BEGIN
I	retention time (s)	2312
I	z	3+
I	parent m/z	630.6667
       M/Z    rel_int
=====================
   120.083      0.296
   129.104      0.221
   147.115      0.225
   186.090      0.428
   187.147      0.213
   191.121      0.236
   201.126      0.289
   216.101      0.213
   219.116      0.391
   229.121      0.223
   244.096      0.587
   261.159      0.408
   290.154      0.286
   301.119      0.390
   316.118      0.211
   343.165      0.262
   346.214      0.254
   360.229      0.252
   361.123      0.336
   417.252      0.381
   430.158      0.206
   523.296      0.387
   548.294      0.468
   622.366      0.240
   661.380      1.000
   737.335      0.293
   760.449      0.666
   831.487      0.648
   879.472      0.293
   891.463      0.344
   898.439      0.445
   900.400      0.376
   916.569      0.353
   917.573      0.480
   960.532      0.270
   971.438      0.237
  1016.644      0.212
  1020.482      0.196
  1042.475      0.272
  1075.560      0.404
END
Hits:
1. LTTTHTNEIEQVYVGGK (probable)
Molecular formula: C82H132N22O29
Precursor mass error: +13.3 ppm
Share of listed intensity explained: 19%
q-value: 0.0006
Measured neutral mass: 1888.978 Da
Residues whose order the peaks leave open: L1-E8, E10-Q11
Labelled peaks: 898.439 b8, 261.159 y3, 523.296 y5, 879.472 y8, 360.229 y4, 622.366 y6, 147.115 y1, 129.104 y1-H2O, 187.147 a2
Probable co-eluting peptide: ANDEAVLMAAQK, charge 2, m/z 630.83; its peaks: 186.090 b2, 301.119 b3, 346.214 y3, 417.252 y4, 548.294 y5, 661.380 y6, 760.449 y7, 831.487 y8, 960.532 y9, 1075.560 y10

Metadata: The sample: material: bacterial cells; medium: meat simulation medium; time: exponential growth phase. Protease for the digest: trypsin. Setup: Q Exactive HF-X, HCD.